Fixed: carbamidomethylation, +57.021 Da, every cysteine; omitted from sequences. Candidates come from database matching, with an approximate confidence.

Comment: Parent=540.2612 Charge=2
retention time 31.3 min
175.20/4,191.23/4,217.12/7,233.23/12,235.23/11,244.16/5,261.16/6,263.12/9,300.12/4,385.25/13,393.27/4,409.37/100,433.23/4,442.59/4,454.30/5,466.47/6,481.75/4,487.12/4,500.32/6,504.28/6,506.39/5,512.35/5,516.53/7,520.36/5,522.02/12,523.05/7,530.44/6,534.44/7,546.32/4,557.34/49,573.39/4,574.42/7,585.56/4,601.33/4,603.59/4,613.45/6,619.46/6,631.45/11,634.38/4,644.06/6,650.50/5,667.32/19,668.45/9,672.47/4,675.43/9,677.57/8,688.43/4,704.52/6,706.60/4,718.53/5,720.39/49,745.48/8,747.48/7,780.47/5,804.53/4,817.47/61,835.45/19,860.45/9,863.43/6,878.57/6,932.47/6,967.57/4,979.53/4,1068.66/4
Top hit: FDPYGDLPR (very strong)
Calculated monoisotopic mass: 1078.5084 Da
Precursor error: -0.5 ppm
Explained intensity: 50%
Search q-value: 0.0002
Measured neutral mass: 1078.508 Da
Assigned peaks: y1 175.20, a2 235.23, b2 263.12, y3 385.25, y7 2+ 409.37, y4 500.32, y5 557.34, a6 667.32, y6 720.39, y7 817.47, y8 932.47

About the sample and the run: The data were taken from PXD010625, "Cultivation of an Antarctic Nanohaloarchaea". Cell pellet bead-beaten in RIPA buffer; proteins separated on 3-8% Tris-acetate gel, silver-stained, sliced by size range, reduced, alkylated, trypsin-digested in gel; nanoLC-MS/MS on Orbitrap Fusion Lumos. The sample: run type: fraction series; organism: Candidatus Nanohaloarchaeum antarcticus with Halorubrum lacusprofundi (enrichment co-culture); material: cells (whole cell protein extract); extract: SDS-PAGE gel slice, in-gel trypsin digest; fraction: gel slice 95-175 kDa. The protease here was trypsin. Spectra from Orbitrap Fusion Lumos. Fragments were measured at unit resolution, so match them within 0.5 m/z.